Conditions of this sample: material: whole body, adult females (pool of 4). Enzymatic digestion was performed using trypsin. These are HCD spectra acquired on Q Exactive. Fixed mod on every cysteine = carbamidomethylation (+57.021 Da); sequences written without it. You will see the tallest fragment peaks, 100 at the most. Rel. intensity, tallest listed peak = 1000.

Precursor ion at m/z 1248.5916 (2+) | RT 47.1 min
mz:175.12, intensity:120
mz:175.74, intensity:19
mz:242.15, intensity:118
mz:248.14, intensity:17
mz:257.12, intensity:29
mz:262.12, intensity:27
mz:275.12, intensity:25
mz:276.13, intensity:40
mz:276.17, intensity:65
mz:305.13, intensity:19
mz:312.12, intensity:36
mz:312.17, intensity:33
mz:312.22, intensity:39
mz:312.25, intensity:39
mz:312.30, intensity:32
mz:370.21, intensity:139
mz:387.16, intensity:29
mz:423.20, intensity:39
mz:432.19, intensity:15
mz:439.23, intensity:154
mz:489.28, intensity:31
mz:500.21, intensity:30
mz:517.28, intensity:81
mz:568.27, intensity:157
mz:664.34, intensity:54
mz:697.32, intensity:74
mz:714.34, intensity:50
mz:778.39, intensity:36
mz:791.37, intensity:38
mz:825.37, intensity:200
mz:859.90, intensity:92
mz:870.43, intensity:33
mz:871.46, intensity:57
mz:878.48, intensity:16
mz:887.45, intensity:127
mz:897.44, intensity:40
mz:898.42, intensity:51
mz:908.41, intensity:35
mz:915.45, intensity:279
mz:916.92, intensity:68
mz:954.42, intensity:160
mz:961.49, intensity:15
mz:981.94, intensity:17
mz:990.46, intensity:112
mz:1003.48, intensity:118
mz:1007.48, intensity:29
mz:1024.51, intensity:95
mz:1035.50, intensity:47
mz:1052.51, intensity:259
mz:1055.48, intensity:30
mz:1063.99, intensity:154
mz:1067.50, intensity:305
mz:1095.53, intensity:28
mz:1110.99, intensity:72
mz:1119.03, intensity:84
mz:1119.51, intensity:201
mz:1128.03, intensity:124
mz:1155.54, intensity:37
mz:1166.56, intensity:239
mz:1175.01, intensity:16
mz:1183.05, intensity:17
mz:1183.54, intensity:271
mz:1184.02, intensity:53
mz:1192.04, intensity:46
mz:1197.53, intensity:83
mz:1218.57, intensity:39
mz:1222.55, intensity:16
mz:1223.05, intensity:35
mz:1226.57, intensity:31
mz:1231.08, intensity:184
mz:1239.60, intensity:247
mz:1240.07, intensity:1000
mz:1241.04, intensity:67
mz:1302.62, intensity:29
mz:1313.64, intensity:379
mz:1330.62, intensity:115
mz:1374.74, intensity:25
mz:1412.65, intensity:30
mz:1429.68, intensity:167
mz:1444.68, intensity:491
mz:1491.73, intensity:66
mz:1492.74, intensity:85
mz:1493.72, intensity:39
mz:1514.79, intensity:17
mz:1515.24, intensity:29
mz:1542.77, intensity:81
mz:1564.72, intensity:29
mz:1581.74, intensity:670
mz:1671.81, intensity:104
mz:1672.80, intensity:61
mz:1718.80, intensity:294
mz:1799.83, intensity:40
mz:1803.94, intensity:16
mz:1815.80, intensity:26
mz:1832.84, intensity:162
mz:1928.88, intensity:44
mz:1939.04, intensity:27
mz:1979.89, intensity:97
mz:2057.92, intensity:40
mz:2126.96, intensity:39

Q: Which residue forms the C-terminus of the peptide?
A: It is arginine (R).

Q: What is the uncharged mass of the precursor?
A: It comes to 2495.169 Da, via (m/z − 1.00728) × 2.

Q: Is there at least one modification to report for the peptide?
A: No, there is none to report.

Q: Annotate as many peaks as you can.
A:
prec-NH3++ 1240.07
y12 1581.74
y11 1444.68
y10 1313.64
y8 1067.50
y13 1718.80
b7 915.45
b9 1183.54
b8 1052.51
prec-H2O++ 1239.60
y9 1166.56
y17-NH3++ 1119.51
y6 825.37
b11 1429.68
y14 1832.84
y7 954.42
y4 568.27
y16++ 1063.99
y3 439.23
b3 370.21
a7 887.45
y17++ 1128.03
y1 175.12
b2 242.15
b10 1330.62
y15++ 990.46
b13 1671.81
y15 1979.89
a8 1024.51
y13++ 859.90
b4 517.28
b12 1542.77
y5 697.32
y14++ 916.92
y2 276.17
b5 664.34
b7-NH3 898.42
y18++ 1192.04
b7-H2O 897.44
int(QF) 276.13
y16 2126.96
int(QFF) 423.20
y12++ 791.37
b6 778.39
y14-NH3++ 908.41
a4 489.28
b11-NH3 1412.65
y16-NH3++ 1055.48
int(QQ) 257.12
y12-NH3 1564.72
a10 1302.62
int(FN) 262.12
y14-NH3 1815.80
int(HH) 275.12
int(QF-CO) 248.14
y18-H2O++ 1183.05
y15-NH3++ 981.94

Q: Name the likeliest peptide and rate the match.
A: LQQFFNHHMFVLEQEEYTR 99%